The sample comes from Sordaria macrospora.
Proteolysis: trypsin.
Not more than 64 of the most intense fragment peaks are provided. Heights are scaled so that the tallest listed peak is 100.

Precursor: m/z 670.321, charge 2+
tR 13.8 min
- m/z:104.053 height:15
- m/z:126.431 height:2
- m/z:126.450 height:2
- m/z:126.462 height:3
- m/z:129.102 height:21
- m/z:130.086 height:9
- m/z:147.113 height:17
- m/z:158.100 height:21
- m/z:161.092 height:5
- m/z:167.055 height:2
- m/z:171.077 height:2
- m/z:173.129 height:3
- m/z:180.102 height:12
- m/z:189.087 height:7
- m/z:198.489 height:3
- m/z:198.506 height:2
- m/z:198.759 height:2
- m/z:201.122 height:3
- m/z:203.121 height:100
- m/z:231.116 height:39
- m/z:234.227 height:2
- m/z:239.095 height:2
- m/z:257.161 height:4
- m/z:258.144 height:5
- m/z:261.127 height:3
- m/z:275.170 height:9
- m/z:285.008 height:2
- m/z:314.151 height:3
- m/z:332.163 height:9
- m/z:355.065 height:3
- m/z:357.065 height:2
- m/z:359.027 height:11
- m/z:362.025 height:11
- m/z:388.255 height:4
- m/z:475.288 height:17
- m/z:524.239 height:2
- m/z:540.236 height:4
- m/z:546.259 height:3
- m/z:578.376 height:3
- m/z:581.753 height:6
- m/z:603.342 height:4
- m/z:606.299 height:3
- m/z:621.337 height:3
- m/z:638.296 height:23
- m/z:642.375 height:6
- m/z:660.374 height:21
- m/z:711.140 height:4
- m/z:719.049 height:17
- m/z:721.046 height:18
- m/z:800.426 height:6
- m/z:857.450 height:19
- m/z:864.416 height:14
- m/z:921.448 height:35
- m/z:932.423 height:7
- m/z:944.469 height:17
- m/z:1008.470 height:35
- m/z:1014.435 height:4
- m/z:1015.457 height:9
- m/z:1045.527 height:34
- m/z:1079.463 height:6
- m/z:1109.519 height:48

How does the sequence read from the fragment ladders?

Precursor neutral mass is 1338.627 Da (m/z 670.321, charge state 2+).

y-ion ladder, read starting at the C-terminus, from H2O plus a proton (19.018):
y1 147.113: +128.095 = K
y2 275.170: +128.057 = Q
y3 388.255: +113.085 = L/I
y4 475.288: +87.033 = S
y5 603.342: +128.054 = Q
y6 660.374: +57.032 = G
y8 864.416: +204.042 = a gap consistent with G + M(+15.99)
y9 921.448: +57.032 = G
y10 1008.470: +87.022 = S
y11 1109.519: +101.049 = T
What remains between the final y ion and the whole peptide (MH+)? 230.12 = a gap consistent with M + V

b series, read from the N-terminus, beginning at a proton (1.007):
b2 231.116: +230.109 = a gap consistent with E + T, or M + V
b3 332.163: +101.047 = T

Partial sequence: (230.109 Da)TSG(204.042 Da)GQSLQK. I and L are not distinguished.

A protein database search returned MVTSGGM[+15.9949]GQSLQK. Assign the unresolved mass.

The gap of 230.109 is MV, calculated 230.109.
The gap of 204.042 is GM[+15.9949], calculated 204.057.
Its calculated mass is 1338.627 Da, and the precursor gives 1338.627.

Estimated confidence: 99%
Fragment ions: 203.121 = a2, 1109.519 = y11, 231.116 = b2, 1008.470 = y10, 921.448 = y9, 1045.527 = y11-CH4SO, 129.102 = y1-H2O, 660.374 = y6, 857.450 = y9-CH4SO, 147.113 = y1, 475.288 = y4, 104.053 = Imm-M, 864.416 = y8, 332.163 = b3, 130.086 = y1-NH3, 275.170 = y2, 189.087 = internal-TS, 800.426 = y8-CH4SO, 258.144 = y2-NH3, 161.092 = internal-TS-CO, 603.342 = y5, 388.255 = y3, 257.161 = y2-H2O, 201.122 = internal-VT, 314.151 = b3-H2O, 173.129 = internal-VT-CO, 546.259 = y11-H2O^2, 171.077 = internal-TS-H2O